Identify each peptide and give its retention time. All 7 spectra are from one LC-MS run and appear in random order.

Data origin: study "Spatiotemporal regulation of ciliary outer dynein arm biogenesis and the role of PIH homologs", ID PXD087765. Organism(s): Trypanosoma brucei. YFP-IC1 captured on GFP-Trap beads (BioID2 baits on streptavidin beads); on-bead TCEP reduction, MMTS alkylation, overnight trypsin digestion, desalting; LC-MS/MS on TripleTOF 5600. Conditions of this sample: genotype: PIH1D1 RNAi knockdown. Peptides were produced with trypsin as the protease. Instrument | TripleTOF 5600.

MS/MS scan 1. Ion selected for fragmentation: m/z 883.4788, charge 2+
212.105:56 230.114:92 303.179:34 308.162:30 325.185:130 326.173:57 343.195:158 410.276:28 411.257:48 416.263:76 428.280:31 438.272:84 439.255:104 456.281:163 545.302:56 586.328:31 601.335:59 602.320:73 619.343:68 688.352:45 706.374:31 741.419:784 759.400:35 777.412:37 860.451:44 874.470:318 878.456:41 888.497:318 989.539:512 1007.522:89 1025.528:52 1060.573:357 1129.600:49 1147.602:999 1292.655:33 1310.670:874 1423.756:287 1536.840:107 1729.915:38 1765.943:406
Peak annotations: {"303.179": "y2 +QR", "416.263": "y3 +I", "545.302": "y4 +E", "741.419": "y6 +PV", "888.497": "y7 +F", "989.539": "y8 +T", "1060.573": "y9 +A", "1147.602": "y10 +S", "1310.670": "y11 +Y", "1423.756": "y12 +L", "1536.840": "y13 +L", "230.114": "b2 +QT", "343.195": "b3 +L", "456.281": "b4 +L", "619.343": "b5 +Y", "706.374": "b6 +S", "777.412": "b7 +A", "878.456": "b8 +T", "1025.528": "b9 +F", "1129.600": "y10-18", "1292.655": "y11-18", "212.105": "b2-18", "325.185": "b3-18", "326.173": "b3-17", "438.272": "b4-18", "439.255": "b4-17", "601.335": "b5-18", "602.320": "b5-17", "759.400": "b7-18", "860.451": "b8-18", "1007.522": "b9-18", "428.280": "a4", "874.470": "p-18^2", "1765.943": "p"}
Rank 1: QTLLYSATFPVEIQR, 0.99
RT: 47.5 min

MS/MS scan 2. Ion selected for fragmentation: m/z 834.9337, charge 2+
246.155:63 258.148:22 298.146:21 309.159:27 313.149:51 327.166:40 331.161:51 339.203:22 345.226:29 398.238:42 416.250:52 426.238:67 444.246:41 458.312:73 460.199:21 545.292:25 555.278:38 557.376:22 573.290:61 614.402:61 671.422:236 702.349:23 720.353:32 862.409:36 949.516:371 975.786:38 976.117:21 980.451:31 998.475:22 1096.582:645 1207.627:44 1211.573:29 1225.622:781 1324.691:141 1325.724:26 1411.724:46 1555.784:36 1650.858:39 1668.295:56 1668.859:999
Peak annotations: {"246.155": "y2 +AR", "345.226": "y3 +V", "458.312": "y4 +L", "557.376": "y5 +V", "614.402": "y6 +G", "671.422": "y7 +G", "949.516": "y9 +DY", "1096.582": "y10 +F", "1225.622": "y11 +E", "1411.724": "y13 +SV", "1555.784": "y15 +GS", "258.148": "b3 +IGS", "444.246": "b5 +SV", "573.290": "b6 +E", "720.353": "b7 +F", "1211.573": "b12", "1207.627": "y11-18", "327.166": "b4-18", "426.238": "b5-18", "555.278": "b6-18", "702.349": "b7-18", "980.451": "b9-18", "416.250": "a5", "545.292": "a6", "1668.859": "p", "331.161": "int. GSSV"}
Rank 1: IGSSVEFDYGGVLVAR, 0.99
RT: 45.4 min

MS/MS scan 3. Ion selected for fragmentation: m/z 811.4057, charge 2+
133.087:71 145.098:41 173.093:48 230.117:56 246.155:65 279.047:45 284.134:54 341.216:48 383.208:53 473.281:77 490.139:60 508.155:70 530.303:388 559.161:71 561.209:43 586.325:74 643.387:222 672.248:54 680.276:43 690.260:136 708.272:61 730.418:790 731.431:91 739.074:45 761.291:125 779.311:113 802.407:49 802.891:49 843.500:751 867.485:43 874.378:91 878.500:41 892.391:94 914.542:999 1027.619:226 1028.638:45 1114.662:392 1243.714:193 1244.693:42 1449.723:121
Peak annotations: {"246.155": "y2 +AR", "473.281": "y4 +NL", "530.303": "y5 +G", "643.387": "y6 +L", "730.418": "y7 +S", "843.500": "y8 +L", "914.542": "y9 +A", "1027.619": "y10 +L", "1114.662": "y11 +S", "1243.714": "y12 +E", "1449.723": "y14 +GC[+45.9877]", "173.093": "b2 +TA", "230.117": "b3 +G", "508.155": "b5 +C[+45.9877]E", "708.272": "b7 +SL", "779.311": "b8 +A", "892.391": "b9 +L", "490.139": "b5-18", "690.260": "b7-18", "761.291": "b8-18", "874.378": "b9-18", "145.098": "a2", "680.276": "a7", "802.407": "p-18^2", "802.891": "p-17^2", "279.047": "int. C[+45.9877]E", "731.431": "y7 13C", "1028.638": "y10 13C"}
Rank 1: TAGC[+45.9877]ESLALSLGNLAR, 0.99
RT: 54.6 min

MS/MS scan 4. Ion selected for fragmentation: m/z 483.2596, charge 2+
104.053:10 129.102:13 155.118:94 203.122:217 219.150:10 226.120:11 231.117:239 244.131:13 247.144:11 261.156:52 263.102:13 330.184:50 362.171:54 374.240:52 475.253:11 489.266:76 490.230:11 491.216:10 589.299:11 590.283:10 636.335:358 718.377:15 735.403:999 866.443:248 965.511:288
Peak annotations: {"261.156": "y2 +NK", "374.240": "y3 +L", "489.266": "y4 +D", "636.335": "y5 +F", "735.403": "y6 +V", "866.443": "y7 +M", "231.117": "b2 +VM", "330.184": "b3 +V", "129.102": "y1-18", "244.131": "y2-17", "718.377": "y6-17", "203.122": "a2", "965.511": "p", "219.150": "int. VF-28", "247.144": "int. VF", "263.102": "int. FD", "362.171": "int. VFD", "475.253": "int. VFDL", "490.230": "int. FDLN", "104.053": "imm. M"}
Rank 1: VMVFDLNK, 0.99
RT: 32.2 min

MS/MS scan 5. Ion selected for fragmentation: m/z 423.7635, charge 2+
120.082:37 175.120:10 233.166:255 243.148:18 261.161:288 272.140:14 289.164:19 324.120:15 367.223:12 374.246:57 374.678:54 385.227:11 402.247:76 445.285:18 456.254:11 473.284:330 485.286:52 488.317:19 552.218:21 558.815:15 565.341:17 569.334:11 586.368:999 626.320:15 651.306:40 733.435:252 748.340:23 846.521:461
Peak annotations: {"175.120": "y1 +R", "289.164": "y2 +N", "402.247": "y3 +L", "473.284": "y4 +A", "586.368": "y5 +I", "733.435": "y6 +F", "367.223": "y6^2", "261.161": "b2 +IF", "374.246": "b3 +I", "445.285": "b4 +A", "272.140": "y2-17", "385.227": "y3-17", "456.254": "y4-17", "569.334": "y5-17", "243.148": "b2-18", "233.166": "a2", "846.521": "p", "120.082": "imm. F"}
Rank 1: IFIALNR, 0.99
RT: 28.9 min

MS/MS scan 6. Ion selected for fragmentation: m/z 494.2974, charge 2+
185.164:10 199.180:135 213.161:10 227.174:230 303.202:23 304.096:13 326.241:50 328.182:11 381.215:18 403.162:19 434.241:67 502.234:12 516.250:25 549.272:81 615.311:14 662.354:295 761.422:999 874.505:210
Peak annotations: {"303.202": "y3 +GVK", "434.241": "y4 +M", "549.272": "y5 +D", "662.354": "y6 +I", "761.422": "y7 +V", "381.215": "y7^2", "874.505": "y8 +L", "227.174": "b2 +IL", "326.241": "b3 +V", "199.180": "a2", "185.164": "int. LV-28", "213.161": "int. LV", "304.096": "int. DMG", "328.182": "int. VID", "403.162": "int. DMGV"}
Rank 1: ILVIDMGVK, 0.99
RT: 37.0 min

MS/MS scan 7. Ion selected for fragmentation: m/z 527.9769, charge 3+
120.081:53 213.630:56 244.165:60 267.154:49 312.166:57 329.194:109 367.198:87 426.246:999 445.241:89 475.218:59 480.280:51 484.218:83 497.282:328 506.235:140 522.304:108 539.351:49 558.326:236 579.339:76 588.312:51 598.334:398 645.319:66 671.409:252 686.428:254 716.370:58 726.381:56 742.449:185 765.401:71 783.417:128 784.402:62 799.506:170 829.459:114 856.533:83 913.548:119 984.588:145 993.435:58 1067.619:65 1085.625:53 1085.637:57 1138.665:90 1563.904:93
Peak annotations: {"329.194": "y3 +PGR", "426.246": "y4 +P", "213.630": "y4^2", "497.282": "y5 +A", "598.334": "y6 +T", "726.381": "y8 +GA", "783.417": "y9 +G", "539.351": "b5", "686.428": "b6 +F", "799.506": "b7 +I", "856.533": "b8 +G", "913.548": "b9 +G", "984.588": "b10 +A", "1085.637": "b11 +T", "312.166": "y3-17", "765.401": "y9-18", "1067.619": "b11-18", "1138.665": "b12-18", "367.198": "int. TAPP", "558.326": "int. PLVTF", "671.409": "int. PLVTFI", "120.081": "imm. F"}
Rank 1: KPLVTFIGGATAPPGR, 0.99
RT: 27.9 min